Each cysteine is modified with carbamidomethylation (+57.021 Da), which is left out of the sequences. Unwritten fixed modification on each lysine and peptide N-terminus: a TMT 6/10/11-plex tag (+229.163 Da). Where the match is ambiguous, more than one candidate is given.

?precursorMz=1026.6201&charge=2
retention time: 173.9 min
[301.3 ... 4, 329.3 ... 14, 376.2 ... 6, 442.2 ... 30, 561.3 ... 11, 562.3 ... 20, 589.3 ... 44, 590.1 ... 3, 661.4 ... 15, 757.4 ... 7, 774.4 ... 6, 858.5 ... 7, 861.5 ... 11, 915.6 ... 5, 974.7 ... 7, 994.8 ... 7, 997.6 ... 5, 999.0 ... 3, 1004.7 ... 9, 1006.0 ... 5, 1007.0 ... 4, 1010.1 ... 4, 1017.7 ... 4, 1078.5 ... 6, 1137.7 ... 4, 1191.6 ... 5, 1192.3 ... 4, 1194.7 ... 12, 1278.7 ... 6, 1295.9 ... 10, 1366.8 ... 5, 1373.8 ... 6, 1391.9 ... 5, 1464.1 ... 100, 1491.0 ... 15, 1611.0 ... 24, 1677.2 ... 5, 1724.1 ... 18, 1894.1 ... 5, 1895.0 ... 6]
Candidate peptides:
1) VLFPATGYLSIVWK | 0.99
Mods: only the fixed ones
Formula: C96[13C]8H160N18[15N]2O22
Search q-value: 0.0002
Protein match: Fatty acid synthase (FASN, P49327)
Neutral mass: 2051.226 Da
Annotation: a1 (301.3), b1 (329.3), y1 (376.2), b2 (442.2), a3 (561.3), y2 (562.3), b3 (589.3), b3 13C (590.1), y3 (661.4), y4 (774.4), b6 (858.5), y5 (861.5), b7 (915.6), y6 (974.7), prec-H2O²⁺ (1017.7), b8 (1078.5), y7 (1137.7), b9 (1191.6), y8 (1194.7), y9 (1295.9), y10 (1366.8), b11-H2O (1373.8), b11 (1391.9), y11 (1464.1), b12 (1491.0), y12 (1611.0), b13 (1677.2), y13 (1724.1)

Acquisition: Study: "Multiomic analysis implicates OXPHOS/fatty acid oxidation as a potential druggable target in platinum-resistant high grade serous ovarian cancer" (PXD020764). Source organism: Homo sapiens. Recorded for this sample: material: cells; health: high grade serous ovarian cancer; extract: acetyl-lysine peptide enrichment (acetylome); multiplexed conditions: cell line pairs (platinum-sensitive and resistant), carboplatin 8 h, 24 h or vehicle, plus bridge channel. The enzyme used for digestion was trypsin. Acquisition: CID on Orbitrap Fusion. Fragments were measured at unit resolution, so match them within 0.5 m/z.